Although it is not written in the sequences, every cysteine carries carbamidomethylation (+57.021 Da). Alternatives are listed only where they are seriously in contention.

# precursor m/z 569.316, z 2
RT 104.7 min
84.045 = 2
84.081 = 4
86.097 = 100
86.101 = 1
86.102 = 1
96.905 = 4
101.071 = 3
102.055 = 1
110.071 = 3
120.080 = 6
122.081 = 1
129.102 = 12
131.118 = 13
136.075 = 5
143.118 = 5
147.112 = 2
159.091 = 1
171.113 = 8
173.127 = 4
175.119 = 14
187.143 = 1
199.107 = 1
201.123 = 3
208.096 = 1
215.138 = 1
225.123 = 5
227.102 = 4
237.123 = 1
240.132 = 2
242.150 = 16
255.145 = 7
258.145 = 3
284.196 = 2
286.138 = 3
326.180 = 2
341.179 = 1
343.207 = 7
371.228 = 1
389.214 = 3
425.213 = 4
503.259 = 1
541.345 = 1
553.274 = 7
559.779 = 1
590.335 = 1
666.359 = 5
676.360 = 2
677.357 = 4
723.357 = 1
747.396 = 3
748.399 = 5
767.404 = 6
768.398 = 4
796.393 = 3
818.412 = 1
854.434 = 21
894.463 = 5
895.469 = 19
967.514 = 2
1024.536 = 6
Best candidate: IGISTIQSYR
Confidence: confident, 99%
Modifications: none | Chemical formula: C50H84N14O16 | Matched intensity: 58% | Bond coverage: 8 of 9 | Measured neutral mass: 1136.617 Da
Peak labels:
immonium Q-NH3	84.045
immonium L/I	86.097
immonium Q	101.071
immonium Y	136.075
a2	143.118
b2	171.113
internal-IS-CO	173.127
y1	175.119
internal-TI-CO	187.143
internal-IS	201.123
internal-TI	215.138
internal-GIS-H2O	240.132
internal-GIS	258.145
b3	284.196
b4	371.228
y3	425.213
y4	553.274
y5	666.359
y6	767.404
y7	854.434
y8	967.514
y9	1024.536
Probable co-eluting peptide: LQFASTVVDR [z=2] - b2 242.150, y3 389.214, y6 676.360, y7 747.396, y8 894.463

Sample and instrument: Recorded for this sample: organism: cyanobacterial consortium (Candidatus Phormidium alkaliphilum with heterotrophic bacteria); material: cell pellet; treatment: 13C-bicarbonate (2% 13C); setting: stirred photobioreactor, 16:8 h light:dark. Digested with trypsin. How were the spectra acquired? On Q Exactive, using HCD.